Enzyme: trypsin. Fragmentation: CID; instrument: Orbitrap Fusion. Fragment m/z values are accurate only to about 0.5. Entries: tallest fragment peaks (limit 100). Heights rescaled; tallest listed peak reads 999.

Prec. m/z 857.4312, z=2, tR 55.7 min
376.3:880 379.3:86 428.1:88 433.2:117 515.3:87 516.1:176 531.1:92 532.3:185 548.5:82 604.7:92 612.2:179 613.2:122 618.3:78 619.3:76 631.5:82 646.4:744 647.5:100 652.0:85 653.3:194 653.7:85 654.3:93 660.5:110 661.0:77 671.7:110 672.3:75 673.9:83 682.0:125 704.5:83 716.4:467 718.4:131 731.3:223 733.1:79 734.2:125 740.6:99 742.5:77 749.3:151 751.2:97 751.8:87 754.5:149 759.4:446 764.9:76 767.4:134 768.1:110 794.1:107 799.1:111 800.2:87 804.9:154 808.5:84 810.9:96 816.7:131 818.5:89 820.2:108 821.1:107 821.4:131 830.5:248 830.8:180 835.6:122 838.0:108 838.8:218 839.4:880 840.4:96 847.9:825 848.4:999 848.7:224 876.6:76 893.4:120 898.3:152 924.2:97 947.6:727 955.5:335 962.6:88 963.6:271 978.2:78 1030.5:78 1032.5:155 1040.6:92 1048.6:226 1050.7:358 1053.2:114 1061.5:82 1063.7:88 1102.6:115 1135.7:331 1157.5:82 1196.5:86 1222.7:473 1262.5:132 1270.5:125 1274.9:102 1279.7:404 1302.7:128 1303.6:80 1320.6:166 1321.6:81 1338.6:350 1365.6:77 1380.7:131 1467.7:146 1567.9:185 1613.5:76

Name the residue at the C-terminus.
The residue is lysine (K).

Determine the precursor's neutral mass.
Result 1712.848 Da; calc: (m/z − 1.00728) × 2.

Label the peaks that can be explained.
y3	376.3
y5-NH3	515.3
y5	532.3
y6	646.4
y6 isotope	647.5
y7-NH3	742.5
b8-H2O	749.3
y7	759.4
b8	767.4
precursor-H2O++	848.4
y9	947.6
b10	955.5
y10-H2O	1030.5
y10	1048.6
y11	1135.7
y12	1222.7
y13	1279.7
b14-H2O	1320.6
b14-H2O isotope	1321.6
b14	1338.6
y14	1380.7
y15	1467.7
b16	1567.9

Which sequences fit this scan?
VFSTGSSTSTINGVTQK
How sure: 99%

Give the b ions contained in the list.
b8, b10, b14 and b16.

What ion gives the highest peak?
m/z 848.4 is labelled precursor-H2O++, which refers to the whole peptide after loss of water.